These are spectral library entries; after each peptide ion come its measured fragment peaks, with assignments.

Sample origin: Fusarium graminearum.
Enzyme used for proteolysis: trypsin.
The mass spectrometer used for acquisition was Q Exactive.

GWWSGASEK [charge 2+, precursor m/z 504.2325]
70.066 -> I=36
72.082 -> I=25
73.048 -> I=3
74.061 -> I=7
84.045 -> I=16 (imm. E-H2O)
84.082 -> I=28 (imm. K-NH3)
85.040 -> I=13
86.097 -> I=70
87.056 -> I=6
88.040 -> I=5
92.283 -> I=3
101.072 -> I=10
102.056 -> I=14 (imm. E)
110.072 -> I=15
112.087 -> I=4
120.081 -> I=31
129.066 -> I=5
129.103 -> I=33 (y1-H2O)
130.050 -> I=2
130.066 -> I=19
130.087 -> I=13 (y1-NH3)
132.072 -> I=4
132.081 -> I=62
136.076 -> I=20
141.102 -> I=3
143.119 -> I=4
147.113 -> I=23 (y1)
155.082 -> I=3
157.098 -> I=3
157.134 -> I=3
159.079 -> I=4
159.092 -> I=100 (imm. W)
159.112 -> I=4
169.077 -> I=3
169.134 -> I=4
170.060 -> I=7
171.093 -> I=5
171.112 -> I=3
173.129 -> I=18
175.120 -> I=15
183.113 -> I=2
183.150 -> I=3
185.129 -> I=3
185.165 -> I=3
187.071 -> I=5
187.087 -> I=44
187.145 -> I=4
189.088 -> I=3
197.129 -> I=4
199.071 -> I=5
199.088 -> I=6
199.181 -> I=3
201.088 -> I=4
201.124 -> I=7
210.026 -> I=5
215.139 -> I=3
216.114 -> I=76 (a2)
217.082 -> I=5
226.099 -> I=3 (b2-H2O)
227.083 -> I=3
227.176 -> I=3
240.135 -> I=4
242.151 -> I=3
244.109 -> I=40 (b2)
244.165 -> I=3
245.077 -> I=2
257.092 -> I=4
258.145 -> I=6 (y2-H2O)
264.146 -> I=2
272.172 -> I=4
274.121 -> I=3
276.157 -> I=7 (y2)
285.119 -> I=3
299.062 -> I=3
313.132 -> I=3
363.188 -> I=16 (y3)
365.164 -> I=3
371.239 -> I=3
373.194 -> I=3
374.171 -> I=7 (y7-NH3^2+)
385.169 -> I=2
386.176 -> I=3
401.214 -> I=3
402.176 -> I=4 (int(WSGA))
414.161 -> I=5
417.244 -> I=2
432.173 -> I=3
434.227 -> I=7 (y4)
456.212 -> I=3
491.247 -> I=25 (y5)
560.265 -> I=4 (y6-H2O)
564.316 -> I=10
578.190 -> I=4
578.279 -> I=52 (y6)
693.359 -> I=4
720.851 -> I=3
746.348 -> I=8 (y7-H2O)
747.341 -> I=6
751.660 -> I=3
764.359 -> I=65 (y7)
Match confidence: almost certain, 99%

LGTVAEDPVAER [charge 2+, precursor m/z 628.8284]
87.056 -> I=1
101.072 -> I=2
102.056 -> I=1 (imm. E)
110.072 -> I=3
113.071 -> I=2
116.356 -> I=1
120.081 -> I=10
129.103 -> I=8
130.087 -> I=1
136.076 -> I=2
143.118 -> I=5 (a2)
147.113 -> I=2
149.410 -> I=1
155.118 -> I=9
158.093 -> I=2 (y1-NH3)
159.077 -> I=4 (int(GT))
169.134 -> I=2 (int(PV-CO))
171.113 -> I=14 (b2)
173.129 -> I=17 (int(TV-CO))
175.119 -> I=12 (y1)
183.113 -> I=6 (int(TV-H2O))
185.129 -> I=1
185.165 -> I=1
191.119 -> I=2
197.130 -> I=2 (int(PV))
201.088 -> I=3 (int(AE))
201.124 -> I=7 (int(TV))
210.026 -> I=1
212.139 -> I=6
226.156 -> I=5
227.140 -> I=4
228.135 -> I=3
240.135 -> I=9 (int(GTV-H2O))
244.167 -> I=2 (a3)
254.151 -> I=23 (b3-H2O)
258.146 -> I=4 (int(GTV))
268.167 -> I=1 (int(PVA))
272.161 -> I=20 (b3)
298.177 -> I=2
299.208 -> I=2
304.163 -> I=3 (y2)
308.198 -> I=1
311.172 -> I=3
325.187 -> I=3
325.223 -> I=18
329.183 -> I=4 (int(GTVA))
343.235 -> I=4
353.219 -> I=8 (b4-H2O)
358.174 -> I=1 (y3-NH3)
375.199 -> I=4 (y3)
379.234 -> I=1
383.195 -> I=1 (int(DPVA))
396.261 -> I=3
397.207 -> I=2 (int(PVAE))
401.204 -> I=1 (int(TVAE))
409.215 -> I=1
414.273 -> I=2
415.182 -> I=1 (int(VAED))
424.256 -> I=3 (b5-H2O)
440.218 -> I=2
474.269 -> I=2 (y4)
512.231 -> I=2
534.773 -> I=2 (y10-H2O^2+)
553.304 -> I=2 (b6-H2O)
554.295 -> I=3 (y5-NH3)
563.282 -> I=3 (y11-H2O^2+)
571.321 -> I=100 (y5)
668.335 -> I=1
669.320 -> I=1 (y6-NH3)
686.349 -> I=18
707.348 -> I=2
797.382 -> I=3 (y7-H2O)
815.391 -> I=31 (y7)
826.458 -> I=1
851.414 -> I=1
886.430 -> I=75 (y8)
887.272 -> I=2
985.500 -> I=16 (y9)
1086.540 -> I=4 (y10)
1125.564 -> I=2 (y11-H2O)
1143.558 -> I=7 (y11)
Match confidence: almost certain, 99%

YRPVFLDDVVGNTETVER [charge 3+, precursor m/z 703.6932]
157.098 -> I=1 (int(VG))
169.134 -> I=3 (int(PV-CO))
171.150 -> I=1
172.072 -> I=1 (int(GN))
173.129 -> I=2 (int(TV-CO))
175.119 -> I=8 (y1)
183.150 -> I=2
187.108 -> I=3
197.129 -> I=2 (int(PV))
201.123 -> I=2 (int(TV))
213.086 -> I=1 (int(TE-H2O))
216.098 -> I=2 (int(NT))
229.119 -> I=2 (int(LD))
231.061 -> I=2 (int(DD))
231.098 -> I=1 (int(TE))
233.166 -> I=2 (int(FL-CO))
244.167 -> I=1
261.161 -> I=2 (int(FL))
271.141 -> I=1 (int(VGN))
273.121 -> I=1 (int(GNT))
287.136 -> I=2 (y2-NH3)
298.177 -> I=1
303.146 -> I=7 (b2-NH3)
304.165 -> I=4 (y2)
320.172 -> I=7 (b2)
332.185 -> I=1 (b5^2+)
341.219 -> I=2
344.146 -> I=6 (int(LDD))
344.194 -> I=2
358.682 -> I=1 (y6-H2O^2+)
374.729 -> I=2
376.187 -> I=1 (int(FLD))
385.137 -> I=1
388.727 -> I=4 (b6^2+)
403.231 -> I=3 (y3)
415.704 -> I=1 (y7-H2O^2+)
416.203 -> I=2
435.703 -> I=1
444.217 -> I=1 (y8-H2O^2+)
444.707 -> I=2 (y8-NH3^2+)
446.241 -> I=3 (b7^2+)
488.298 -> I=1 (a4)
491.214 -> I=2 (int(FLDD))
493.750 -> I=1 (y9-H2O^2+)
494.247 -> I=1 (y9-NH3^2+)
502.753 -> I=1 (y9^2+)
503.756 -> I=7 (b8^2+)
504.278 -> I=16 (y4)
516.295 -> I=9 (b4)
530.292 -> I=1
530.786 -> I=1
531.278 -> I=1
539.289 -> I=1
553.287 -> I=3 (b9^2+)
572.310 -> I=2 (int(PVFLD))
603.319 -> I=2
615.318 -> I=1 (y5-H2O)
616.312 -> I=1
633.322 -> I=15 (y5)
635.363 -> I=3 (a5)
663.364 -> I=17 (b5)
665.376 -> I=1
687.335 -> I=4 (int(PVFLDD))
688.348 -> I=2
716.354 -> I=2 (y6-H2O)
728.423 -> I=1
734.369 -> I=13 (y6)
748.453 -> I=1 (a6)
758.409 -> I=1
776.451 -> I=5 (b6)
830.406 -> I=1 (y7-H2O)
831.390 -> I=6 (y7-NH3)
843.413 -> I=1
845.419 -> I=1 (b15-NH3^2+)
848.412 -> I=16 (y7)
861.403 -> I=2
884.988 -> I=3
887.425 -> I=11 (y8-H2O)
888.411 -> I=20 (y8-NH3)
891.474 -> I=12 (b7)
905.435 -> I=84 (y8)
908.466 -> I=2
909.457 -> I=2
934.516 -> I=5
969.471 -> I=1
986.485 -> I=4 (y9-H2O)
987.478 -> I=9 (y9-NH3)
989.483 -> I=3 (b8-NH3)
990.506 -> I=1
1004.504 -> I=33 (y9)
1006.503 -> I=100 (b8)
1077.568 -> I=4 (a9)
1103.568 -> I=2 (y10)
1105.572 -> I=36 (b9)
1176.639 -> I=3 (a10)
1204.641 -> I=5 (b10)
1218.608 -> I=1 (y11)
1261.662 -> I=3 (b11)
Match confidence: almost certain, 99%

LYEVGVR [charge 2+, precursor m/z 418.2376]
60.045 -> I=1
70.066 -> I=9
72.082 -> I=14 (imm. V)
74.061 -> I=1
84.045 -> I=2 (imm. E-H2O)
84.081 -> I=4
86.097 -> I=100 (imm. L/I)
101.072 -> I=2
102.056 -> I=1 (imm. E)
110.072 -> I=2
112.087 -> I=1 (imm. R-NH3)
113.072 -> I=1
115.087 -> I=2
120.081 -> I=12
129.103 -> I=8 (int(VG-CO))
130.087 -> I=2
131.082 -> I=4
136.076 -> I=75 (imm. Y)
147.113 -> I=3
157.097 -> I=2 (int(VG))
158.093 -> I=5 (y1-NH3)
159.077 -> I=4
171.113 -> I=1
173.115 -> I=2
173.129 -> I=17
175.120 -> I=14 (y1)
181.098 -> I=1
183.114 -> I=1
187.109 -> I=1
201.123 -> I=4
218.151 -> I=4
233.165 -> I=3
249.160 -> I=45 (a2)
254.151 -> I=4
257.162 -> I=2 (y2-NH3)
261.160 -> I=1
262.150 -> I=1
262.669 -> I=1
265.119 -> I=3 (int(YE-CO))
277.126 -> I=1
277.156 -> I=7 (b2)
286.142 -> I=2 (int(EVG))
293.114 -> I=3 (int(YE))
296.172 -> I=1
314.182 -> I=5 (y3-NH3)
329.183 -> I=1
331.209 -> I=12 (y3)
339.203 -> I=3
346.210 -> I=3
359.207 -> I=1
360.199 -> I=3
382.212 -> I=1
387.275 -> I=1
409.221 -> I=2
413.250 -> I=2 (y4-NH3)
430.278 -> I=25 (y4)
489.245 -> I=3
541.310 -> I=6 (y5-H2O)
542.303 -> I=2
559.322 -> I=46 (y5)
564.316 -> I=12
636.316 -> I=4
677.403 -> I=2
722.385 -> I=13 (y6)
Match confidence: almost certain, 99%

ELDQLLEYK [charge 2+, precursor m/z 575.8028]
81.419 -> I=2
84.045 -> I=11 (imm. E-H2O)
84.082 -> I=14 (imm. K-NH3)
86.097 -> I=100 (imm. L/I)
87.056 -> I=3
88.040 -> I=7 (imm. D)
92.283 -> I=4
101.071 -> I=8 (imm. Q)
102.056 -> I=7 (a1)
104.053 -> I=2
110.072 -> I=9
115.087 -> I=4
120.081 -> I=10
129.055 -> I=3
129.066 -> I=7
129.103 -> I=21 (y1-H2O)
130.087 -> I=13 (y1-NH3)
133.061 -> I=12
135.081 -> I=5
136.076 -> I=9 (imm. Y)
138.696 -> I=2
139.693 -> I=2
141.066 -> I=4
141.103 -> I=3
142.982 -> I=2
147.113 -> I=19 (y1)
157.133 -> I=3
165.076 -> I=3
169.134 -> I=15
175.119 -> I=10
181.059 -> I=2
184.831 -> I=3
185.165 -> I=18
197.129 -> I=30
199.181 -> I=7 (int(LL-CO))
200.141 -> I=3
201.124 -> I=8 (int(LD-CO))
210.026 -> I=3
212.102 -> I=2
212.747 -> I=2
213.160 -> I=8
215.139 -> I=35 (a2)
216.098 -> I=3 (int(DQ-CO))
217.138 -> I=5
225.123 -> I=15 (b2-H2O)
226.084 -> I=2
226.120 -> I=7
227.065 -> I=4
227.176 -> I=5 (int(LL))
228.134 -> I=2
229.119 -> I=3 (int(LD))
243.134 -> I=8 (b2)
244.093 -> I=21 (int(DQ))
248.162 -> I=9
262.151 -> I=5
265.121 -> I=2
270.145 -> I=8
285.161 -> I=2
292.168 -> I=3 (y2-H2O)
310.177 -> I=37 (y2)
312.154 -> I=10
340.151 -> I=15 (b3-H2O)
355.084 -> I=2
356.215 -> I=4
357.177 -> I=17 (int(LDQ))
358.167 -> I=3 (b3)
360.877 -> I=2
421.209 -> I=20 (y3-H2O)
439.222 -> I=12 (y3)
440.218 -> I=5
460.246 -> I=6
468.210 -> I=11 (b4-H2O)
468.266 -> I=4
468.768 -> I=12
552.304 -> I=23 (y4)
581.298 -> I=4 (b5-H2O)
583.880 -> I=2
599.310 -> I=3 (b5)
618.320 -> I=6
623.699 -> I=3
665.389 -> I=11 (y5)
711.415 -> I=6
748.880 -> I=2
749.360 -> I=11
776.417 -> I=8 (y6-NH3)
793.440 -> I=5 (y6)
839.468 -> I=3
853.435 -> I=4
854.453 -> I=3
862.440 -> I=3
892.452 -> I=3
908.478 -> I=13 (y7)
909.469 -> I=3
936.526 -> I=8
1028.589 -> I=4
Match confidence: almost certain, 99%

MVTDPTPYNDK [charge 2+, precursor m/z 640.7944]
89.072 -> I=2
92.291 -> I=2
104.053 -> I=19 (imm. M)
110.072 -> I=5
129.066 -> I=2
129.103 -> I=7 (y1-H2O)
130.087 -> I=2 (y1-NH3)
136.076 -> I=2 (imm. Y)
147.114 -> I=5 (y1)
155.119 -> I=1
158.100 -> I=28
171.077 -> I=3
171.113 -> I=5 (int(PT-CO))
173.129 -> I=1 (int(VT-CO))
181.098 -> I=2 (int(PT-H2O))
183.078 -> I=2
183.113 -> I=3 (int(VT-H2O))
184.109 -> I=1
189.087 -> I=3 (int(TD-CO))
199.072 -> I=1 (int(TD-H2O))
199.108 -> I=7 (int(PT))
200.104 -> I=3
201.124 -> I=5 (int(VT))
203.122 -> I=100 (a2)
212.103 -> I=3
217.082 -> I=4 (int(TD))
231.117 -> I=32 (b2)
233.129 -> I=2 (int(PY-CO))
257.142 -> I=2
258.141 -> I=1
261.123 -> I=3 (int(PY))
262.058 -> I=1
262.140 -> I=4 (y2)
278.151 -> I=2
298.140 -> I=2 (int(VTD-H2O))
314.135 -> I=2 (int(TDP))
316.152 -> I=2 (int(VTD))
323.134 -> I=1
332.165 -> I=4 (b3)
341.219 -> I=3
358.173 -> I=1 (y3-H2O)
359.156 -> I=2 (y3-NH3)
375.167 -> I=6 (int(PYN))
376.184 -> I=9 (y3)
397.172 -> I=1
408.697 -> I=1 (y7-H2O^2+)
417.705 -> I=8 (y7^2+)
429.182 -> I=2 (b4-H2O)
447.192 -> I=4 (b4)
490.194 -> I=10 (int(PYND))
491.187 -> I=1
508.203 -> I=2
519.757 -> I=1
539.249 -> I=3 (y4)
541.293 -> I=1
573.268 -> I=1 (int(PTPYN))
591.245 -> I=1
600.278 -> I=1
618.289 -> I=4 (y5-H2O)
619.272 -> I=5 (y5-NH3)
636.301 -> I=59 (y5)
688.299 -> I=3 (int(PTPYND))
706.311 -> I=1
719.339 -> I=1 (y6-H2O)
737.348 -> I=6 (y6)
747.329 -> I=5
790.370 -> I=2
816.389 -> I=6 (y7-H2O)
834.401 -> I=47 (y7)
836.395 -> I=1
851.384 -> I=1
864.430 -> I=1
870.479 -> I=3
871.494 -> I=2
913.466 -> I=1
931.405 -> I=1
949.433 -> I=7 (y8)
980.466 -> I=1
1033.455 -> I=1 (y9-NH3)
1050.477 -> I=14 (y9)
1081.583 -> I=2
1142.159 -> I=1
1150.532 -> I=2
Match confidence: almost certain, 99%